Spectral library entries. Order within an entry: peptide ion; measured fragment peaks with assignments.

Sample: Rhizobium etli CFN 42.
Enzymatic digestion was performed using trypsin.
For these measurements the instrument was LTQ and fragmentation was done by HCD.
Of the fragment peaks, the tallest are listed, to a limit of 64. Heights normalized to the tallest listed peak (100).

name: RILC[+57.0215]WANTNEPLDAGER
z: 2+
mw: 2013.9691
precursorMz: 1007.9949
ms2:
  111.945: 2
  111.949: 1
  111.997: 13
  112.002: 6
  112.053: 12
  112.058: 5
  122.229: 1
  125.515: 1
  129.111: 7
  136.076: 1
  141.279: 1
  157.109: 2  # y1-H2O
  175.120: 23  # y1
  175.972: 2
  178.259: 20
  178.269: 16
  225.172: 3
  238.075: 1
  275.090: 2
  326.172: 3  # int PLD
  397.210: 2  # int PLDA
  415.197: 3  # y4-NH3
  416.360: 2
  432.222: 100  # y4
  531.928: 2
  543.309: 2  # b4
  547.249: 2  # y5
  571.553: 2
  646.439: 2
  669.278: 2
  729.390: 2  # b5
  740.362: 7  # y7-NH3
  757.387: 29  # y7
  800.426: 6  # b6
  849.740: 2
  886.434: 3  # y8
  914.467: 5  # b7
  943.530: 9
  962.497: 6
  977.461: 2
  985.979: 10
  990.477: 3
  990.967: 8
  998.992: 16  # precursor-H2O 2+
  999.483: 68  # precursor-NH3 2+
  1015.522: 2  # b8
  1129.556: 3  # b9
  1201.717: 2
  1215.561: 2  # y11
  1230.613: 13  # a10
  1241.570: 3  # b10-NH3
  1258.604: 34  # b10
  1286.611: 3  # y12
  1428.643: 2
  1429.635: 3
  1468.732: 3  # b12
  1472.670: 3  # y13
  1566.738: 8  # b13-NH3
  1583.552: 3
  1583.771: 62  # b13
  1840.862: 7  # b16
Est. probability: 0.99

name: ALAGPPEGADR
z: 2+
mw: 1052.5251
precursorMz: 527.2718
ms2:
  110.072: 2
  127.087: 6  # int GP-CO
  129.067: 2  # int AG
  129.111: 13
  136.076: 3
  155.082: 6  # int GP
  157.134: 59  # a2
  175.120: 18  # y1
  178.258: 5
  178.268: 7
  183.077: 6
  183.150: 2
  185.129: 44  # b2
  197.130: 2
  200.104: 15
  207.114: 2
  211.145: 3
  226.119: 3  # int AGP
  242.151: 3  # int LAG
  245.206: 4
  256.167: 8  # b3
  268.167: 2
  270.146: 6
  285.193: 4  # a4
  288.176: 6
  297.157: 2
  313.189: 5  # b4
  322.655: 6  # y6 2+
  335.704: 3
  371.182: 100  # y7 2+
  390.212: 4
  399.693: 9  # y8 2+
  418.207: 10  # y4
  435.212: 6  # y9 2+
  444.733: 3
  469.747: 3
  483.242: 2  # y10-NH3 2+
  494.768: 3
  505.238: 6
  510.305: 2
  547.248: 5  # y5
  567.242: 2  # int PPEGAD
  577.333: 2
  603.287: 2
  618.323: 6  # b7-H2O
  627.313: 8
  644.303: 49  # y6
  701.359: 4
  718.321: 3
  723.343: 2  # y7-H2O
  724.332: 2  # y7-NH3
  731.347: 2
  741.356: 48  # y7
  742.350: 24
  765.360: 6
  781.356: 2  # y8-NH3
  782.319: 6
  798.377: 60  # y8
  844.433: 3
  853.457: 2
  855.424: 24
  869.415: 76  # y9
  880.492: 3
  966.459: 3
Est. probability: 0.99

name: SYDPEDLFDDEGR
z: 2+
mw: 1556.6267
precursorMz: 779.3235
ms2:
  120.082: 2  # imm. F
  129.111: 5
  132.499: 3
  132.506: 1
  136.077: 5  # imm. Y
  175.120: 5  # y1
  178.088: 2
  178.260: 8
  178.270: 3
  185.093: 6  # int DP-CO
  199.109: 9  # int PE-CO
  202.083: 2
  213.088: 5  # int DP
  219.117: 1
  223.109: 81  # a2
  227.104: 12  # int PE
  232.142: 9  # y2
  251.104: 24  # b2
  279.099: 9  # int YD
  294.147: 2
  324.121: 2  # int DPE-H2O
  342.131: 29  # int DPE
  361.185: 18  # y3
  366.131: 19  # b3
  404.147: 2
  427.221: 5
  439.149: 2
  455.216: 7  # int PEDL
  457.159: 11  # int DPED
  476.212: 18  # y4
  542.250: 2
  570.243: 5
  574.215: 2  # b5-H2O
  574.292: 2
  587.756: 5  # y10-H2O 2+
  591.240: 25  # y5
  596.762: 48  # y10 2+
  602.286: 2  # int PEDLF
  633.321: 2
  645.272: 2  # y11-H2O 2+
  654.276: 4  # y11 2+
  717.314: 3  # int PEDLFD
  732.445: 2
  733.446: 3
  738.309: 55  # y6
  796.387: 5
  820.338: 2  # b7
  832.340: 2
  851.393: 35  # y7
  909.472: 5
  949.401: 2  # b8-H2O
  966.421: 50  # y8
  1077.454: 7  # y9-H2O
  1082.596: 5
  1095.464: 25  # y9
  1105.449: 2
  1174.506: 3  # y10-H2O
  1175.493: 2  # y10-NH3
  1192.517: 100  # y10
  1210.661: 2
  1289.537: 2  # y11-H2O
  1290.526: 2  # y11-NH3
  1307.545: 28  # y11
  1313.665: 2
Est. probability: 0.99

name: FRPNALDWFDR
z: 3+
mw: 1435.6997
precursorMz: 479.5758
ms2:
  110.072: 17
  120.082: 22  # imm. F
  129.111: 34
  136.076: 22
  157.134: 11
  159.092: 19  # imm. W
  169.098: 7
  173.129: 19
  175.120: 50  # y1
  178.251: 7
  178.256: 17
  178.265: 100
  185.129: 8
  199.181: 6
  201.124: 11
  223.108: 7
  226.119: 9
  233.093: 6
  240.135: 8
  251.151: 7
  272.174: 10
  279.662: 8
  287.152: 12  # b2-NH3
  288.204: 8
  290.147: 8  # y2
  293.659: 10  # b5 2+
  302.114: 6
  303.638: 10  # y4-NH3 2+
  304.178: 9  # b2
  306.160: 10
  311.209: 6
  336.205: 8
  342.725: 12
  366.180: 8
  405.266: 14
  413.224: 11
  421.240: 11
  437.217: 33  # y3
  447.234: 7
  452.226: 6
  512.296: 9
  515.274: 17  # b4
  529.347: 7
  545.321: 7
  558.317: 30  # a5
  577.834: 7
  586.313: 68  # b5
  594.302: 14
  602.344: 44
  623.296: 40  # y4
  625.381: 13
  644.376: 9
  671.403: 6  # a6
  684.441: 14
  699.398: 7  # b6
  701.412: 18
  707.386: 8
  738.324: 58  # y5
  738.464: 8
  757.460: 12
  794.418: 7
  812.468: 7
  814.424: 25  # b7
  859.483: 21
Est. probability: 0.99

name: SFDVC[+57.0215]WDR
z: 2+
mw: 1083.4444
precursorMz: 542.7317
ms2:
  110.072: 9
  120.081: 20  # imm. F
  129.111: 26
  136.076: 11
  159.092: 5  # imm. W
  169.134: 7
  175.120: 33  # y1
  178.263: 18
  183.150: 6
  185.166: 7
  186.088: 15
  187.108: 7
  187.145: 13
  197.129: 6
  201.125: 6
  207.114: 98  # a2
  211.145: 4
  213.161: 6
  215.140: 7
  226.083: 4
  227.104: 5
  235.109: 19  # b2
  242.151: 7
  246.157: 4
  249.161: 17
  263.104: 7  # int FD
  273.125: 5
  277.156: 5
  285.157: 5
  290.148: 4  # y2
  301.120: 4
  309.202: 5
  330.168: 18
  350.136: 30  # b3
  352.163: 6
  359.242: 7
  403.231: 7
  404.229: 27
  415.258: 4
  423.233: 4
  423.736: 6
  429.237: 6
  435.270: 6
  472.326: 6
  476.227: 14  # y3
  555.362: 5
  560.322: 4
  594.291: 8
  597.313: 19
  615.312: 32
  636.258: 46  # y4
  673.409: 8
  710.398: 8
  735.327: 33  # y5
  749.434: 8
  771.461: 4
  801.392: 16
  807.451: 32
  809.413: 6
  850.355: 100  # y6
  869.447: 8
  869.536: 8
  900.463: 5
  931.528: 6
Est. probability: 0.99

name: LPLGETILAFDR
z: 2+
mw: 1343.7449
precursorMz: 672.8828
ms2:
  110.072: 3
  113.502: 2
  120.082: 7  # imm. F
  129.111: 24
  136.077: 7
  143.119: 3  # int LG-CO
  171.114: 3  # int LG
  175.120: 20  # y1
  178.264: 13
  183.150: 40  # a2
  201.088: 2
  211.145: 38  # b2
  233.130: 7
  246.157: 2
  261.125: 3
  268.167: 7  # int PLG
  287.217: 3
  290.148: 2  # y2
  300.156: 2  # int LGE
  302.192: 3
  324.230: 5  # b3
  332.218: 6
  348.157: 3
  360.213: 5
  373.137: 2
  381.252: 5  # b4
  397.211: 12  # int PLGE
  437.218: 7  # y3
  456.294: 2
  468.295: 5
  480.248: 3
  498.257: 3  # int PLGET
  508.254: 14  # y4
  510.294: 5  # b5
  529.277: 3
  564.319: 3
  570.293: 5
  593.333: 4  # b6-H2O
  607.335: 5  # y11-H2O 2+
  611.343: 6  # b6
  616.341: 63  # y11 2+
  618.300: 3
  621.338: 24  # y5
  662.368: 4
  663.879: 2  # precursor-H2O 2+
  664.377: 3  # precursor-H2O 2+ iso1
  670.392: 4
  679.345: 5
  724.429: 4  # b7
  734.424: 15  # y6
  742.460: 3
  744.403: 4
  792.427: 5
  812.466: 10
  835.472: 34  # y7
  879.461: 16
  942.521: 6
  964.515: 16  # y8
  971.519: 3
  1003.521: 4  # y9-H2O
  1021.536: 100  # y9
  1042.527: 8
  1134.621: 64  # y10
  1231.675: 13  # y11
Est. probability: 0.99